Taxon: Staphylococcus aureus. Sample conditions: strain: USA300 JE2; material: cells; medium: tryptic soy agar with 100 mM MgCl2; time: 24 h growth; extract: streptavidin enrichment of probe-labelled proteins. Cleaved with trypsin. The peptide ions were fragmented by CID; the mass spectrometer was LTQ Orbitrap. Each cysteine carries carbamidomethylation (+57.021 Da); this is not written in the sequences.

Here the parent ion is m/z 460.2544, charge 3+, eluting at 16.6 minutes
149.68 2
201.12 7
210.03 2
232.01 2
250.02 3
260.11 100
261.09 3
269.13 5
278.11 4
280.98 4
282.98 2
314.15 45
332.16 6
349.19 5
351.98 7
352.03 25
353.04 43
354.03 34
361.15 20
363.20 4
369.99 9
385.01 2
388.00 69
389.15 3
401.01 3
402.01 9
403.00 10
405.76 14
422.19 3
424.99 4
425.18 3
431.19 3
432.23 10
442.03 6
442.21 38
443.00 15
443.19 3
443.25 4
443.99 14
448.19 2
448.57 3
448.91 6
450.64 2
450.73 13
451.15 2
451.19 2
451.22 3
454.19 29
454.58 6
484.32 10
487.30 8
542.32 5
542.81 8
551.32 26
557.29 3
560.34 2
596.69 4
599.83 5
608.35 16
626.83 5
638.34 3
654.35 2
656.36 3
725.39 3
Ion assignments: y4 (484.32), y7++ +PTK (405.76), y8++ +Y (487.30), y9++ +Q (551.32), y10++ +N (608.35), b2 +YN (278.11), y9-H2O++ (542.32), y9-NH3++ (542.81), y10-NH3++ (599.83), b2-H2O (260.11), b2-NH3 (261.09), b3-NH3 (389.15), precursor-NH3+++ (454.58)
Peptide matches:
* YNQYPTKPVIR | confident
Elemental formula: C64H99N17O17 | Monoisotopic mass: 1377.7405 Da | Precursor mass error: +0.6 ppm | Matched intensity: 29% | Bond coverage: 5 of 10 | Protein: Dihydrolipoyllysine-residue succinyltransferase component of 2-oxoglutarate dehydrogenase complex (odhB, Q99U75) | Position in protein: 183-193 | Observed mass: 1377.741 Da | Stretches of unproven order: P5-K7, P8-R11